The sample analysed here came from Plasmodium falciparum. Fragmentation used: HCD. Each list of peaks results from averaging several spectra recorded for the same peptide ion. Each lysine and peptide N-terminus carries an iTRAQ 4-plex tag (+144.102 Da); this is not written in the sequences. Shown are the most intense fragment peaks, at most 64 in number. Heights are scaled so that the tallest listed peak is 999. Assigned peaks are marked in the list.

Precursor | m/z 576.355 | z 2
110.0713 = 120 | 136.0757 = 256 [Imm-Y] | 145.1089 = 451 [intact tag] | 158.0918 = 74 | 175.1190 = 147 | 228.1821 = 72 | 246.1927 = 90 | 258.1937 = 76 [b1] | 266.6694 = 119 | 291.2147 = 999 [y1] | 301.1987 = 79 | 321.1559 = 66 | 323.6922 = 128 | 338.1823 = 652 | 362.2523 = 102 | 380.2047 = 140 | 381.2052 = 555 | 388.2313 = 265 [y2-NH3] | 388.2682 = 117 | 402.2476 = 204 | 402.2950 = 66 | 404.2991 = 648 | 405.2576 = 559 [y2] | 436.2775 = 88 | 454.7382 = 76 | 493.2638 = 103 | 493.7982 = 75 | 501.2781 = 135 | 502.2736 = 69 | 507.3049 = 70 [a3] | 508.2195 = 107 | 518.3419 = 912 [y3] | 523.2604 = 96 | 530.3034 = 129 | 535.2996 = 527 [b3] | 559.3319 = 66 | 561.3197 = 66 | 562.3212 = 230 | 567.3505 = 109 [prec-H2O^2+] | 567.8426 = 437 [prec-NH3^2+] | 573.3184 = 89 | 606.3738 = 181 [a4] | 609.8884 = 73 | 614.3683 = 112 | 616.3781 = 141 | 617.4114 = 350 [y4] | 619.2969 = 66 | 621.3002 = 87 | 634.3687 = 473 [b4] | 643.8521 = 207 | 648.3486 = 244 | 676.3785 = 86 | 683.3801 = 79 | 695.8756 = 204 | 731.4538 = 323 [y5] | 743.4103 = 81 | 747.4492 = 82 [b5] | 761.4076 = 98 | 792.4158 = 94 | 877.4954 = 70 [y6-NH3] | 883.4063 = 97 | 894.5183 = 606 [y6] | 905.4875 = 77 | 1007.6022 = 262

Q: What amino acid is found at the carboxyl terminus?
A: The residue is lysine (K).

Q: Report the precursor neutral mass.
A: Mass (neutral) 1150.695 Da, computed as (m/z − 1.00728) × 2.

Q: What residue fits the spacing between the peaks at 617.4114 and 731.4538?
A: The gap comes to 114.0424. The residue that fits is asparagine (N), residue mass 114.0429.

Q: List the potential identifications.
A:
  LYNVLNK, probability 0.99